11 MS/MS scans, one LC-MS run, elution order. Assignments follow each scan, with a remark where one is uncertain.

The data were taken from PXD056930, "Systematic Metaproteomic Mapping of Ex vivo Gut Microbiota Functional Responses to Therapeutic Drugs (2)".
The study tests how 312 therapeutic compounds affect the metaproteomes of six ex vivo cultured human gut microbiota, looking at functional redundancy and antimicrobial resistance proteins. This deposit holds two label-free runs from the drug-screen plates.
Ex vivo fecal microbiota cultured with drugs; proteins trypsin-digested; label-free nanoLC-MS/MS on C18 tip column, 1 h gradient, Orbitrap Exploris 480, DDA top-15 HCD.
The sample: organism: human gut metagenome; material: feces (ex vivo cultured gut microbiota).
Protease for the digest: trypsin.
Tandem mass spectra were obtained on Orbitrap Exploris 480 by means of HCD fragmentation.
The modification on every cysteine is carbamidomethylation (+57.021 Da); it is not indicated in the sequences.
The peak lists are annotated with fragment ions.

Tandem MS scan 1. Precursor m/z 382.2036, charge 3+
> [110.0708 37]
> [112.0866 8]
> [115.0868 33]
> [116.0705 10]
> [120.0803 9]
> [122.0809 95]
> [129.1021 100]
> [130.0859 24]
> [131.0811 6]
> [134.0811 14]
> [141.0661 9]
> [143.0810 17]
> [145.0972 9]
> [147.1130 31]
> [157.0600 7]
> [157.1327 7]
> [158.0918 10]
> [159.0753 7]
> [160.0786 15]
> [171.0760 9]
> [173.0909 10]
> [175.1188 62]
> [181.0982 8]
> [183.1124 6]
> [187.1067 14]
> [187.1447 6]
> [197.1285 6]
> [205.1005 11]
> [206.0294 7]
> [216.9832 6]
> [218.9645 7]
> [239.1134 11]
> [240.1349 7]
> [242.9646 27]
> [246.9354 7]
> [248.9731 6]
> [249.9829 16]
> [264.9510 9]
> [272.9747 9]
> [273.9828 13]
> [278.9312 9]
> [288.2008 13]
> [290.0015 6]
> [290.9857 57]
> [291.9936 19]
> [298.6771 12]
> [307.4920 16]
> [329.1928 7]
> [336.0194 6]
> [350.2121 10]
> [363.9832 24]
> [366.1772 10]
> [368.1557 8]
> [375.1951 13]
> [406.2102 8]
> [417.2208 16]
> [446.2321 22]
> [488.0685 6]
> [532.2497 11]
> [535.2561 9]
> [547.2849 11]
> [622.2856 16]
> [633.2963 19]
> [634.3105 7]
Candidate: not identified
Measured neutral mass: 1143.589 Da

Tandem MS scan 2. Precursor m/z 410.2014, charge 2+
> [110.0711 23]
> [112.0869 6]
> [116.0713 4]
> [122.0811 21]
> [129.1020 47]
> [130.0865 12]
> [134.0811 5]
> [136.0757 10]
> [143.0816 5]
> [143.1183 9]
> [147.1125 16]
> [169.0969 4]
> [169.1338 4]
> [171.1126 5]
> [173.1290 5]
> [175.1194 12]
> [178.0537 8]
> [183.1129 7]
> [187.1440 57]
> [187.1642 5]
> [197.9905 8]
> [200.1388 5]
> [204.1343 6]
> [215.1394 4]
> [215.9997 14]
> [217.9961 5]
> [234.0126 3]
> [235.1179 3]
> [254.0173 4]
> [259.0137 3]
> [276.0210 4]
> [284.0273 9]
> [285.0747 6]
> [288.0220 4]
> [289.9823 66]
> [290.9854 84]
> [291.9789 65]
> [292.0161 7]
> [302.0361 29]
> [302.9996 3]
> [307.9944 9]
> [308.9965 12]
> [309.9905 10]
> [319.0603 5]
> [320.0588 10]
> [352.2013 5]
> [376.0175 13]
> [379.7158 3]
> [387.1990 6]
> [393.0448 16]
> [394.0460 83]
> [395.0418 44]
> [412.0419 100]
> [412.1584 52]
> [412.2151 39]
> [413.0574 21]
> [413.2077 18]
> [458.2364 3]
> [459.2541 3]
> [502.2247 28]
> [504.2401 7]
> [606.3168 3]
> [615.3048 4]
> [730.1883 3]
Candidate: no peptide assigned
Measured neutral mass: 818.388 Da

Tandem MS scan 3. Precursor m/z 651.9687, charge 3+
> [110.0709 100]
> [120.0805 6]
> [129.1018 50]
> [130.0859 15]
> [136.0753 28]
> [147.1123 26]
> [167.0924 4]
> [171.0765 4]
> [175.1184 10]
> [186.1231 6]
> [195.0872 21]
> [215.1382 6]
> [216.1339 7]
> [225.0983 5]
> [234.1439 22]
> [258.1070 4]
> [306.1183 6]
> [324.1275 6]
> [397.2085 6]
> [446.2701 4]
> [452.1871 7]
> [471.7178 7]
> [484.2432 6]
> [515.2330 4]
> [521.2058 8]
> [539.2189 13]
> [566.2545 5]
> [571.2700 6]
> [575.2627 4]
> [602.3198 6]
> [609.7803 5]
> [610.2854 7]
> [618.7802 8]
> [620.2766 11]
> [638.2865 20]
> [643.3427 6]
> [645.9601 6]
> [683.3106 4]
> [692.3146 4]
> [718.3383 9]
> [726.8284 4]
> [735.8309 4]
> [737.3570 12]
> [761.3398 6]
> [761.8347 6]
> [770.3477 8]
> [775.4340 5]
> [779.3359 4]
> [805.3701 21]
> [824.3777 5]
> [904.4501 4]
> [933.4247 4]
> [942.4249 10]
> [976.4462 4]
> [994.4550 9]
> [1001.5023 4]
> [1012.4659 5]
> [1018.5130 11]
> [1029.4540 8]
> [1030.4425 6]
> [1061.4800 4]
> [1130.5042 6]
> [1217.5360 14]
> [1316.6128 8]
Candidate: unassigned
Measured neutral mass: 1952.884 Da

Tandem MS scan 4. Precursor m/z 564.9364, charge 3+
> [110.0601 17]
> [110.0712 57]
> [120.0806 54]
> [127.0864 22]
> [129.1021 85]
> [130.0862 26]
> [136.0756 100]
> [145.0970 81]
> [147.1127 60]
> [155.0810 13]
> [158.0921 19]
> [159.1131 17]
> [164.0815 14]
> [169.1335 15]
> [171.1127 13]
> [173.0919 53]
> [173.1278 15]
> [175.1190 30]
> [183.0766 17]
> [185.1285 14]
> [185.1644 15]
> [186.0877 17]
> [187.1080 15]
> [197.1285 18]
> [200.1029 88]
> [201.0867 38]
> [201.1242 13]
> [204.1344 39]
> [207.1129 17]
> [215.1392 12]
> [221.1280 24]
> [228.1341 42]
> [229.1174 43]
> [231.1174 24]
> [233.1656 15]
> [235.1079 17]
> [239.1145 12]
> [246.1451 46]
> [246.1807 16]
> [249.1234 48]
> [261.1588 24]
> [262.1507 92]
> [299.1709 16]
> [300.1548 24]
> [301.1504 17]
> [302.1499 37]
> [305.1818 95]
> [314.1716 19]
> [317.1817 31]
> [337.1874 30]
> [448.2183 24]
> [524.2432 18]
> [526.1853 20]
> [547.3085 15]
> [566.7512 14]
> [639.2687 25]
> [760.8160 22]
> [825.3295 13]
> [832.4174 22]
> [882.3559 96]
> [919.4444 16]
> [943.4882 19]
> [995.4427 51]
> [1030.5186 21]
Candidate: not identified
Measured neutral mass: 1691.787 Da

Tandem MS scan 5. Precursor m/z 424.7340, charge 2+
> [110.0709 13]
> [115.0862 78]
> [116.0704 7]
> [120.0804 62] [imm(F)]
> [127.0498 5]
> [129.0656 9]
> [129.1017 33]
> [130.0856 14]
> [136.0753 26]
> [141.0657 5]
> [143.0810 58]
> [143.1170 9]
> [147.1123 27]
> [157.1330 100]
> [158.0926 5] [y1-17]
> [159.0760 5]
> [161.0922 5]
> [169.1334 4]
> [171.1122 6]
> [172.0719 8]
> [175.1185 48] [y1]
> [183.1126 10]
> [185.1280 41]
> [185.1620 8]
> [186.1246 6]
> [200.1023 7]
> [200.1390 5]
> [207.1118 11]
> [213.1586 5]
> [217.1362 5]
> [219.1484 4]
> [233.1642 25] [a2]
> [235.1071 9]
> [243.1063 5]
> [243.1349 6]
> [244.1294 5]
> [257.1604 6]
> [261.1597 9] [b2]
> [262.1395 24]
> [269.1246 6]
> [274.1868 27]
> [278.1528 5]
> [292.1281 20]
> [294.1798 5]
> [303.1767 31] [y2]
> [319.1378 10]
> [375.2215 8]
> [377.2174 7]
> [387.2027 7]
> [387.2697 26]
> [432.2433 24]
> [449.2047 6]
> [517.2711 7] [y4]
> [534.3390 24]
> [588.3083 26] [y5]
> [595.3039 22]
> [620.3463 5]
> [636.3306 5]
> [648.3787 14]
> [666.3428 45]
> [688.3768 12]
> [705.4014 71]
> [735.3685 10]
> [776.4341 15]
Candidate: LFAVDQR
Match confidence: moderate, 80%
Close rivals: something unlisted, very low, 20%
Measured neutral mass: 847.453 Da
Apparently also in the isolation window: AAGNFIVR (2+), giving b2 143.08, b3 200.10, y2 274.19, y3 387.27, y4 534.34, y5 648.38, y6 705.40, y7 776.43

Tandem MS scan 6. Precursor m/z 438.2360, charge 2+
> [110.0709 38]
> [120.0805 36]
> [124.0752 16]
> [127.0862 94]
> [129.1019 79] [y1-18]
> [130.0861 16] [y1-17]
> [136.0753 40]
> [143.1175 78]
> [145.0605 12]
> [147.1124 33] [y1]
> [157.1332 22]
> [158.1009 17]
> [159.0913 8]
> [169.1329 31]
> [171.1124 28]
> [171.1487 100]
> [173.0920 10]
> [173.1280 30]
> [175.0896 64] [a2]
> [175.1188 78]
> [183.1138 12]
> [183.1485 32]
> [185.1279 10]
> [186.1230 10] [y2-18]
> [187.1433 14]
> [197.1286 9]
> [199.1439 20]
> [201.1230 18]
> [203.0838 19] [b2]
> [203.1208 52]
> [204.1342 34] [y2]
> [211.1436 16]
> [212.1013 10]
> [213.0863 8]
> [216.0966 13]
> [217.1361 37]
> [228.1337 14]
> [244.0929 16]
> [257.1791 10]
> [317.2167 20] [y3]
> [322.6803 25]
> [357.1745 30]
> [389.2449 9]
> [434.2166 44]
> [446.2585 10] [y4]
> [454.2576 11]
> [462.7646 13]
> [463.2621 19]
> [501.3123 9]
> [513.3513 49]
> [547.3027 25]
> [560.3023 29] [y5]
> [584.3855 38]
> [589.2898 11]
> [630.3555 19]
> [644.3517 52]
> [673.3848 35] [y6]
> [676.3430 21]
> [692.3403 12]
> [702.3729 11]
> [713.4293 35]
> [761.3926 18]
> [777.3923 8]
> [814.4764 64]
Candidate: AMINELGK
Match confidence: high, 90%
Close rivals: none
PTMs: none
Precursor error: -0.9 ppm
Measured neutral mass: 874.457 Da
Apparently also in the isolation window: VVGLQTEAPLKR (3+), giving y1 175.12, b2 199.14, y4 513.35, y5 584.39, y6 713.43, y7 814.48

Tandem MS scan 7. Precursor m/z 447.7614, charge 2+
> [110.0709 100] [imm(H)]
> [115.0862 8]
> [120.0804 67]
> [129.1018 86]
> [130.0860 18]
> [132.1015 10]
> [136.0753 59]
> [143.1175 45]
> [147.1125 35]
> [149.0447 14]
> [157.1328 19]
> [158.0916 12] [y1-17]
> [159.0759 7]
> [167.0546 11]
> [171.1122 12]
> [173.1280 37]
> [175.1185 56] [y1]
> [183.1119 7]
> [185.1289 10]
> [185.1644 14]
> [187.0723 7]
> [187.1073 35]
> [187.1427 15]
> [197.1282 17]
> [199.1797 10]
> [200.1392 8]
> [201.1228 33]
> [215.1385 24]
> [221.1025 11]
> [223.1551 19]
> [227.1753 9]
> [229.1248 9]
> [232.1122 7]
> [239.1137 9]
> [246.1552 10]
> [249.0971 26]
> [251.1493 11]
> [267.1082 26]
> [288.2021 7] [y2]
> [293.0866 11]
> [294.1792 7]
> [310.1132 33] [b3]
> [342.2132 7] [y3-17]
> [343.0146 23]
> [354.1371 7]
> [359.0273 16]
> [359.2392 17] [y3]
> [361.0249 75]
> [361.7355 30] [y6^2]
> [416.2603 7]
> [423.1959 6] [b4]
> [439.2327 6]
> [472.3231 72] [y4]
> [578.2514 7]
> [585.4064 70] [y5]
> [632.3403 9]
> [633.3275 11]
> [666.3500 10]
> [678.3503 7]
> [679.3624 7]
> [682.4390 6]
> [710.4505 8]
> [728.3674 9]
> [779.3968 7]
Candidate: DGHLLALR
Match confidence: moderate, 70%
Close rivals: something unlisted, very low, 30%
Measured neutral mass: 893.508 Da

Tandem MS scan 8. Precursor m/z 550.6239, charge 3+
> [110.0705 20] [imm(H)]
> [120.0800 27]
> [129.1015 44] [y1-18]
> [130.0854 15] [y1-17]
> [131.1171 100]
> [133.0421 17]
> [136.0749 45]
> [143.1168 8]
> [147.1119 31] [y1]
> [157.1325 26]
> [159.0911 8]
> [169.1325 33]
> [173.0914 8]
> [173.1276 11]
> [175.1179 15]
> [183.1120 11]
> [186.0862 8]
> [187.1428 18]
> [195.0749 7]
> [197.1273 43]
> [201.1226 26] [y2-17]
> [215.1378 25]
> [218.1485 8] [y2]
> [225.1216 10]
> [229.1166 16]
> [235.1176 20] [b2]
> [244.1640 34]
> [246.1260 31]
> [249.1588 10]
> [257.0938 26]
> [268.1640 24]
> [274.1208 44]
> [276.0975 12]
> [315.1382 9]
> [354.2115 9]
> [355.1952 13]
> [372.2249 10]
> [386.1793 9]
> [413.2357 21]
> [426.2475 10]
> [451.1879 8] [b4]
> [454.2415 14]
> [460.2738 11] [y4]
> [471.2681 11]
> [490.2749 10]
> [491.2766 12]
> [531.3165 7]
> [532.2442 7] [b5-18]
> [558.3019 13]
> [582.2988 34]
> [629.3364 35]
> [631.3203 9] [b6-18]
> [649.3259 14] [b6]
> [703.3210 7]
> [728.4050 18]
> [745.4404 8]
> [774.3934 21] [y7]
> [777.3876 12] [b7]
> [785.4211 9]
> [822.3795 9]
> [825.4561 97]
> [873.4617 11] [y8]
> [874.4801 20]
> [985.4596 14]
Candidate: HPSEVVQVGQELEAK
Match confidence: high, 95%
Close rivals: none
PTMs: none
Precursor error: +4.7 ppm
Measured neutral mass: 1648.850 Da
Apparently also in the isolation window: ICPVAWQPK (2+), giving y2 244.16, b2 274.12, y3 372.22, y4 558.30, y5 629.34, y6 728.41, y7 825.46

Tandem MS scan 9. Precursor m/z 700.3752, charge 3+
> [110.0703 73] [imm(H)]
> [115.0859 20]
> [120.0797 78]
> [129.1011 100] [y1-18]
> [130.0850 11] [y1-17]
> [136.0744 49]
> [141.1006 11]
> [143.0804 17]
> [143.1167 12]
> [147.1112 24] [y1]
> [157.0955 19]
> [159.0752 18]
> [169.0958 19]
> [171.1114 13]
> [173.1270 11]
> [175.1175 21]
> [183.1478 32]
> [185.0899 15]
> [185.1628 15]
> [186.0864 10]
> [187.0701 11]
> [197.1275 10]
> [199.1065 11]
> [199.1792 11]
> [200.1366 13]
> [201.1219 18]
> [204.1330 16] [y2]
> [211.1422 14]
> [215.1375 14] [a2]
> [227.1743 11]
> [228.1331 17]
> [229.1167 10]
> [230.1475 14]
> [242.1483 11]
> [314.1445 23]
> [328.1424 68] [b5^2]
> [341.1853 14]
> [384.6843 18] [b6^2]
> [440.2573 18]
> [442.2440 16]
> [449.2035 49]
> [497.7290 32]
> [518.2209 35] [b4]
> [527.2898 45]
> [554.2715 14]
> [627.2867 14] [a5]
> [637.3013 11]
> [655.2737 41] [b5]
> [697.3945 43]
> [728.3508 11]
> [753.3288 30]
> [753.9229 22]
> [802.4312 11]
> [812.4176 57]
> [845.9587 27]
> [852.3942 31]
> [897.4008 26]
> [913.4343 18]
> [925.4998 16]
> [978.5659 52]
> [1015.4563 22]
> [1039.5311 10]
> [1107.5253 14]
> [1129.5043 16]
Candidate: IEM[Oxidation]QHLTGISANILARMGK
Match confidence: low, 45%
Close rivals: something unlisted, low, 55%
Measured neutral mass: 2098.104 Da

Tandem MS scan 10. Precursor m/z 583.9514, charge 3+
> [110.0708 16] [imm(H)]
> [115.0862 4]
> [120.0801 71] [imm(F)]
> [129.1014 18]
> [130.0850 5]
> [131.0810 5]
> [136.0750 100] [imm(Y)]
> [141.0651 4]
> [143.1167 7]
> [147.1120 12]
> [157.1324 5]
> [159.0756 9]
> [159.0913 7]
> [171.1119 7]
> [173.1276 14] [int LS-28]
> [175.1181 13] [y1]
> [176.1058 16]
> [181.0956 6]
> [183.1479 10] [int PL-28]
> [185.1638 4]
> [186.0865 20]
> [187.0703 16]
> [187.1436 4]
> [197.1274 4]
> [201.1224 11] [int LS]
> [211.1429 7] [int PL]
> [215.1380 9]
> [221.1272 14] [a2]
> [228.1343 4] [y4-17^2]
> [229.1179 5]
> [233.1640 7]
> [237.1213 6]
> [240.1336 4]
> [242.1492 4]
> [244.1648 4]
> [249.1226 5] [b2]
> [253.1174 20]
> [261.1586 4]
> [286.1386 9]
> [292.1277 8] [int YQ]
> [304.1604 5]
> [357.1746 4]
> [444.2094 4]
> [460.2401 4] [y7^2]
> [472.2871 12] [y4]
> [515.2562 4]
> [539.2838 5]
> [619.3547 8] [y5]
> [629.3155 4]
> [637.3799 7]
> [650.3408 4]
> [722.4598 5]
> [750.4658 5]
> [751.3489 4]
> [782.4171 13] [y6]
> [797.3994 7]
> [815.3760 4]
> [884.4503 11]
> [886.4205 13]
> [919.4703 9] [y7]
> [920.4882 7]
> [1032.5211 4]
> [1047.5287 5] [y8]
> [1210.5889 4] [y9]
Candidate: FTYQYQHYFPLSR
Match confidence: very high, 99%
Close rivals: none
PTMs: none
Precursor error: +0.7 ppm
Measured neutral mass: 1748.832 Da

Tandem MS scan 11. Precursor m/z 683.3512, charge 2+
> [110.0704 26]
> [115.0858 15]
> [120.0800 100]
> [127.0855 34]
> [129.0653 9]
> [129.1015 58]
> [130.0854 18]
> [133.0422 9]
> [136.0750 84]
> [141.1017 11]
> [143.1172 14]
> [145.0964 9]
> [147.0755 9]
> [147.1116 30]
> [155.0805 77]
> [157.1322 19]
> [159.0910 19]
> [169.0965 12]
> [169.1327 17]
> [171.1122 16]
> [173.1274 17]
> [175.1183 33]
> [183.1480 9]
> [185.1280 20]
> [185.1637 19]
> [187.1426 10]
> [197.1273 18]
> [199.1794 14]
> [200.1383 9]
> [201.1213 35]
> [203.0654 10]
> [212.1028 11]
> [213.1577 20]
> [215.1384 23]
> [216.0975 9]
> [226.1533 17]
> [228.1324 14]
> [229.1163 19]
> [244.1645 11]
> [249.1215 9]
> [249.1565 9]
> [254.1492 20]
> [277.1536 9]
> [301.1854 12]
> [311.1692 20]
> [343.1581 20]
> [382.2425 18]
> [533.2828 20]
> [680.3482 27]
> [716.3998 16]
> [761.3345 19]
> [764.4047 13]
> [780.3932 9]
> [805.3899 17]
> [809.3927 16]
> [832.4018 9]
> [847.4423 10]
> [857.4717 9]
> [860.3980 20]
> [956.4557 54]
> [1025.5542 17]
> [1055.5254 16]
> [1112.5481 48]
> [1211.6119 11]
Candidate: none found
Measured neutral mass: 1364.688 Da